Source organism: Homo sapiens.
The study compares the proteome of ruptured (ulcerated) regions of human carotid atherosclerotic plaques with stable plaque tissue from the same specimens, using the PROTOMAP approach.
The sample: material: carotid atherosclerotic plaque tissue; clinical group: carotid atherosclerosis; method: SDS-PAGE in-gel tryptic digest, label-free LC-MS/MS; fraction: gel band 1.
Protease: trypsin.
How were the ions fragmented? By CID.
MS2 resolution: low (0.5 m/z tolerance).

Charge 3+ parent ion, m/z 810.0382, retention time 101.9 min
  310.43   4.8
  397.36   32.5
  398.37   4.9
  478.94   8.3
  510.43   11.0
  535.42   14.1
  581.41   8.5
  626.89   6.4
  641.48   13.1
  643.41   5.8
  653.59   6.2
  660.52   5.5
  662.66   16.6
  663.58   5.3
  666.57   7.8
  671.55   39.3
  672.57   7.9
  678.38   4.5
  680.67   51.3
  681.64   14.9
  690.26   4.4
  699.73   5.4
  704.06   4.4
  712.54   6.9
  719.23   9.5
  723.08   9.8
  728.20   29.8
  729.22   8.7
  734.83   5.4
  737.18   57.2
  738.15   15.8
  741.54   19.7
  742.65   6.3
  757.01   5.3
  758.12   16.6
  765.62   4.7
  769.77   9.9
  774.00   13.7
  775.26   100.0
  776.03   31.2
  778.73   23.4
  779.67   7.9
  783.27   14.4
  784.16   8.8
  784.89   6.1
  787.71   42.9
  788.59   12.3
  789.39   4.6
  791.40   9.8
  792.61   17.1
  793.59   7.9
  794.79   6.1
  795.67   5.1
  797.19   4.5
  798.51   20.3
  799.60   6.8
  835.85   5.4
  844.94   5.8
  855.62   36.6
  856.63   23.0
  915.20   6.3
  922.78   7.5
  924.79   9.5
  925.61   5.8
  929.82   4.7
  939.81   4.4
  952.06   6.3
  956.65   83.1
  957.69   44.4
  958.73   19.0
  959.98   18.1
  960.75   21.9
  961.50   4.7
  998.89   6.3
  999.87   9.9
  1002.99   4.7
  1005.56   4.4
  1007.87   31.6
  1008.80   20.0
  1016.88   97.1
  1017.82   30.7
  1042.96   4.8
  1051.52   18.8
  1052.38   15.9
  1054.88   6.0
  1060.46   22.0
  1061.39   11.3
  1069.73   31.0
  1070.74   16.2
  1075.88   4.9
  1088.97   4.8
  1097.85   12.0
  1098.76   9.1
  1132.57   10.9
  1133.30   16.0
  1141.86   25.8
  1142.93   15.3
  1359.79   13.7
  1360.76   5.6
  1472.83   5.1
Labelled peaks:
1016.88 b_18++
956.65 y_8
737.18 b_13++
680.67 b_12++
957.69 y_8 isotope
787.71 b_14++
855.62 y_7
397.36 y_3
1007.87 b_18-H2O++
1069.73 y_9
728.20 b_13-H2O++
1141.86 b_20++
778.73 b_14-H2O++
856.63 y_7 isotope
1060.46 b_19++
741.54 y_6
959.98 b_17++
1070.74 y_9 isotope
1359.79 b_12
1097.85 y_19++
510.43 y_4
924.79 b_16++
581.41 y_5
478.94 y_8++
742.65 y_6 isotope
1360.76 b_12 isotope
1472.83 b_13
398.37 y_3 isotope
310.43 y_2
Interpretation: SFSTFD(cam)KDTDSAITNC(cam)ALSYK (confidence 0.35); SFSTFDKD(cam)TDSAITNC(cam)ALSYK (confidence 0.15); SFSTFDKDTD(cam)SAITNC(cam)ALSYK (confidence 0.15)
Positional isomers that this scan does not fully resolve.